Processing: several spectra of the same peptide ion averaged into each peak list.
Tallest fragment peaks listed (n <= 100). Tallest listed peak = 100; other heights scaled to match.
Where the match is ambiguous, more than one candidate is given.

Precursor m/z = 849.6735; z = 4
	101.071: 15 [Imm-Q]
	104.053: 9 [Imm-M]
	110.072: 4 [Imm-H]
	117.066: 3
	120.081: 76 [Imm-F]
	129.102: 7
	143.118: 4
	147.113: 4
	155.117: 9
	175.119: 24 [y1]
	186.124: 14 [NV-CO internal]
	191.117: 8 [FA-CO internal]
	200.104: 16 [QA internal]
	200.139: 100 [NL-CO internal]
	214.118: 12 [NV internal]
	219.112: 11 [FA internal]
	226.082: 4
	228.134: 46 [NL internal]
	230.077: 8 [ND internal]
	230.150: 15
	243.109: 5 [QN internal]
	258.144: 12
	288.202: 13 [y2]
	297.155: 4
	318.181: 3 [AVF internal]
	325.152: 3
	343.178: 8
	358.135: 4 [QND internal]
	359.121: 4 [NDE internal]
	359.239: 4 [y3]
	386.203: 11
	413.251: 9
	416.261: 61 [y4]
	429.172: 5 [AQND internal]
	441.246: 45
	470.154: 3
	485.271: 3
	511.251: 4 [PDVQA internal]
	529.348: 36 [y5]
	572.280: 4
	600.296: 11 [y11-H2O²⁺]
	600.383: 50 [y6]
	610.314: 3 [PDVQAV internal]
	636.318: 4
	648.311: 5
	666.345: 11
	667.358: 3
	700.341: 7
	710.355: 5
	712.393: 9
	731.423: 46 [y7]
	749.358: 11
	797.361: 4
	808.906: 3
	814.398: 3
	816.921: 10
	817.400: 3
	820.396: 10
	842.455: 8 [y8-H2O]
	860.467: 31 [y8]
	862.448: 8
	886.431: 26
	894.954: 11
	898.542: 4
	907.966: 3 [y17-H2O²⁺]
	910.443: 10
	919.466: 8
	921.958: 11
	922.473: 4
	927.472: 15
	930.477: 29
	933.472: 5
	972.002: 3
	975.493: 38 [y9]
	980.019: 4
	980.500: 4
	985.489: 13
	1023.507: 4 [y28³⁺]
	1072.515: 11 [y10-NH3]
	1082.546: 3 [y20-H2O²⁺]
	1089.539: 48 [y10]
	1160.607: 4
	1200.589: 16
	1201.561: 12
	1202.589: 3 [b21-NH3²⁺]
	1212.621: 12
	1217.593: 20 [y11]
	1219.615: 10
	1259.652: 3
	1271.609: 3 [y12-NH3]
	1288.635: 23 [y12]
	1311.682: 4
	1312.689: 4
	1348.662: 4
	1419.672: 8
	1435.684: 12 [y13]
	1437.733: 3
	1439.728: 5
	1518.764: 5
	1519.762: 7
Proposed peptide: [Succinyl]-LNVM[Oxidation]QNLLTAHPDVQAVFAQNDEMALGALR (highly likely)
PTMs: succinylation on the N-terminus and oxidation on M4 | Chemical formula: C146H235N41O48S2 | Backbone bonds with an ion: 14 of 29 | Protein: Ribose import binding protein RbsB (rbsB, P02925) | Residues: 195-224 | Stretches of unproven order: L1-N2, V3-V17

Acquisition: Species sampled: Escherichia coli. How were the ions fragmented? By HCD.